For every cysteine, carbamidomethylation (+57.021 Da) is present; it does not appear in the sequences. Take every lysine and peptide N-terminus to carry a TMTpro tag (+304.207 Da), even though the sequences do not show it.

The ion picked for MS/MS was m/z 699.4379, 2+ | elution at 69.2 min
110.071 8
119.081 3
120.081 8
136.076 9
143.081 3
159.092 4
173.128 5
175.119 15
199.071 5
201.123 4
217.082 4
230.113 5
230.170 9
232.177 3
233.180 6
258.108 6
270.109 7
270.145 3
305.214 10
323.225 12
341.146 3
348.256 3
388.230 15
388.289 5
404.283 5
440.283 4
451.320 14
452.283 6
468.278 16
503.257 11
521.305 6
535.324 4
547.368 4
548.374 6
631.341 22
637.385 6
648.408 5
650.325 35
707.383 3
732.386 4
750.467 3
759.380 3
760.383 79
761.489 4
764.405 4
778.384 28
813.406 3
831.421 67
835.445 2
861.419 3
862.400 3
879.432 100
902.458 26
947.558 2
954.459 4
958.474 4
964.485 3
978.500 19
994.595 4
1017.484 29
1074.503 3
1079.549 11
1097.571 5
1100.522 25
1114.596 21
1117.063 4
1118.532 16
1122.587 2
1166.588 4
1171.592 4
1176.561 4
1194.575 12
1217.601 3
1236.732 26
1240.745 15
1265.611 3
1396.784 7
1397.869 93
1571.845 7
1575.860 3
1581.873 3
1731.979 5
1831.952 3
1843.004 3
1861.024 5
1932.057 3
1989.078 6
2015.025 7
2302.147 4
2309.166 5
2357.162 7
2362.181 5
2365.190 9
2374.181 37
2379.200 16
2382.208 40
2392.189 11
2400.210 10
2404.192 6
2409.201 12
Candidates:
1. VMLIGEK (very likely)
Chemical formula: C51[13C]14H114N10[15N]4O16S | Calculated mass: 1396.8609 Da | Precursor error: +0.2 ppm | Cleavages seen: 5 of 6 | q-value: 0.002 | Precursor neutral mass: 1396.861 Da
Peaks accounted for:
ion	m/z
tag ion	305.214
b1	404.283
y1	451.320
b2	535.324
y3	637.385
b3	648.408
y4	750.467
b4	761.489
b6	947.558
y6	994.595
parent	1397.869

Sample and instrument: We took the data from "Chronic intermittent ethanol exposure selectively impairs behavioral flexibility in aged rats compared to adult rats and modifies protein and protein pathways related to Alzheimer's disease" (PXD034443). Source species: Rattus norvegicus. Sample conditions: material: hippocampus; time: aged (70 weeks old at start); tmt mix: ethanol gavage and water gavage rats; fraction: 15. The proteins were cleaved with trypsin. The mass spectrometer was Q Exactive HF.